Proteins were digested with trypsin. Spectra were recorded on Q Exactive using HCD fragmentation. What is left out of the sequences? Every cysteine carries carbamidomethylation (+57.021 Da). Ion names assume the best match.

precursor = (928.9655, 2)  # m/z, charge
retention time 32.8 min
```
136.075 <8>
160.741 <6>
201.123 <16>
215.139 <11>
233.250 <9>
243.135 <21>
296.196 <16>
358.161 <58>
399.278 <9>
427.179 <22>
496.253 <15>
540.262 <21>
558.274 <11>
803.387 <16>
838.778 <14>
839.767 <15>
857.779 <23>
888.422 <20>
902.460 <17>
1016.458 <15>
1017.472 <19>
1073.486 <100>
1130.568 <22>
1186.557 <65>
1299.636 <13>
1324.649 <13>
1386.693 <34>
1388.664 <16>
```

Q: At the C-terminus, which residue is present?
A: Arginine (R)

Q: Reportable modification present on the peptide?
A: No.

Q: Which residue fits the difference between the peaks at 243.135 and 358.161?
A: The peaks are 115.026 apart, matching aspartate (D) with residue mass 115.027.

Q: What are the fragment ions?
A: 1073.486 -> y9, 1186.557 -> y10, 358.161 -> b3, 1386.693 -> y12, 243.135 -> b2, 540.262 -> b5-H2O, 201.123 -> internal IS, 1016.458 -> y8, 496.253 -> y4, 1299.636 -> y11, 215.139 -> a2, 558.274 -> b5, 136.075 -> Y immonium

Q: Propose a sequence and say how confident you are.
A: IEDISIIGQNFMTGYR
Estimated confidence: 0.99

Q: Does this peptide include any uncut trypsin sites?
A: Zero missed sites.

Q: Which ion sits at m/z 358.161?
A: The ion b3 gives the peak at m/z 358.161; it corresponds to the first 3 residues (IED), charge 1+.

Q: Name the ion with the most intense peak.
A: m/z 1073.486 = y9; the last 9 residues (GQNFMTGYR), charge 1+.

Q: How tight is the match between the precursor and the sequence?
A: The mass error is +1.4 ppm, as the calculated m/z is 928.9642.